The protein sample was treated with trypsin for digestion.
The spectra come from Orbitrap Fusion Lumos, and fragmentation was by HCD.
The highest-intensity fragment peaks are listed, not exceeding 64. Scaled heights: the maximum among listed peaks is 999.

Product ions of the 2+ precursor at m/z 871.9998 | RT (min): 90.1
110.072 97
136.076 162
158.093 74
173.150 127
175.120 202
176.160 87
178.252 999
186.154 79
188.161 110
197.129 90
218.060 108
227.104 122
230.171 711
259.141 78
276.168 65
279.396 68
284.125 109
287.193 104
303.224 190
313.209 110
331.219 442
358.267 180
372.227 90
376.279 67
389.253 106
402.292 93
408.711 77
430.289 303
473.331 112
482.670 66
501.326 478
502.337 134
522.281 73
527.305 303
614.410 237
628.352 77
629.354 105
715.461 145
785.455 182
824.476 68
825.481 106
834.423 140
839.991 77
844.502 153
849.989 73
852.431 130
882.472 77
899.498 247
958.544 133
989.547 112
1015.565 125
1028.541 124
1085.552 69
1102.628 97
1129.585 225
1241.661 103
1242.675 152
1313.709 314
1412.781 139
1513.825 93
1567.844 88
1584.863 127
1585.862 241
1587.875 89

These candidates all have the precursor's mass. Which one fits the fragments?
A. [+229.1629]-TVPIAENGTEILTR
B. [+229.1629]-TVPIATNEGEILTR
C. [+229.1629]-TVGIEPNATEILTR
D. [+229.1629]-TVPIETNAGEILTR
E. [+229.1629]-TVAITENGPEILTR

Final answer: E, [+229.1629]-TVAITENGPEILTR.

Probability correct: 0.99
Fragment assignments: intact tag 230.17 | b3 501.33 | b1 331.22 | y12 1313.71 | b2 430.29 | y8 899.50 | b4 614.41 | y10 1129.59 | y1 175.12 | a1 303.22 | y7 785.46 | b6 844.50 | y11 1242.68 | b5 715.46 | y13 1412.78 | y4 502.34 | b7 958.54 | b8 1015.57 | y9 1028.54 | internal PE 227.10 | a3 473.33 | internal GPE 284.13 | y3 389.25 | b10 1241.66 | a2 402.29 | y3-NH3 372.23 | y2-NH3 259.14 | y8-NH3 882.47 | y1-NH3 158.09 | y2 276.17